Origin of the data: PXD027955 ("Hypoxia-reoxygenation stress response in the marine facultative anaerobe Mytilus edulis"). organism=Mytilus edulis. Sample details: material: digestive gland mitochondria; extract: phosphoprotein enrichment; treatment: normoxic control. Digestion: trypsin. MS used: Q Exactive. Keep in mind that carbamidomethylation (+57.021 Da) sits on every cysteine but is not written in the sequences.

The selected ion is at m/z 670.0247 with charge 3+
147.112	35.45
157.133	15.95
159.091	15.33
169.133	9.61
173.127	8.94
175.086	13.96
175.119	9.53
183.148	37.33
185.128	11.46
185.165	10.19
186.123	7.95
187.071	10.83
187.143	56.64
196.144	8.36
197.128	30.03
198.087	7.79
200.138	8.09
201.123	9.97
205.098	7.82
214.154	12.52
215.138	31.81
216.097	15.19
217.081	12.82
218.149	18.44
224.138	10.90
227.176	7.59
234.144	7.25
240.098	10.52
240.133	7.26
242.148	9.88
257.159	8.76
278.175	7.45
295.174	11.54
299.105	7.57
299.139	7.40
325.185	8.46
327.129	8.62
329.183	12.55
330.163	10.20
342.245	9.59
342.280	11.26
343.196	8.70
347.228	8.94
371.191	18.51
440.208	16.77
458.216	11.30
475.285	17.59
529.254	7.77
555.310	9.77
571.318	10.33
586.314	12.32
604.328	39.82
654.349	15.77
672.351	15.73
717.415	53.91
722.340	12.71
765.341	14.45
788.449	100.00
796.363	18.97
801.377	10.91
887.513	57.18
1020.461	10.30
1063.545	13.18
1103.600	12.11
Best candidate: ITDAGLTYASQVAIEQLSK
How sure: 0.99
PTMs: none; Formula: C88H146N22O31; Error: -0.1 ppm; Bond coverage: 12 of 18; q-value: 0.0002; Neutral mass: 2007.052 Da; Order not shown by the fragments: I1-T2, A4-G5, L6-T7, Y8-Q11
What each peak is:
* 788.45 = y7
* 887.51 = y8
* 187.14 = a2
* 717.42 = y6
* 604.33 = y5
* 147.11 = y1
* 215.14 = b2
* 197.13 = b2-H2O
* 371.19 = int IEQ
* 475.29 = y4
* 440.21 = b5-H2O
* 157.13 = int AI-CO
* 654.35 = b7-H2O
* 672.35 = b7
* 216.10 = int SQ
* 217.08 = int TD
* 329.18 = int QLS
* 214.15 = int QL-CO
* 586.31 = y5-H2O
* 185.13 = int AI
* 458.22 = b5
* 187.07 = int DA
* 330.16 = b3
* 201.12 = int LS
* 242.15 = int QL
* 347.23 = y3
* 173.13 = int LS-CO
* 343.20 = int AGLT
* 198.09 = int SQ-H2O
* 234.14 = y2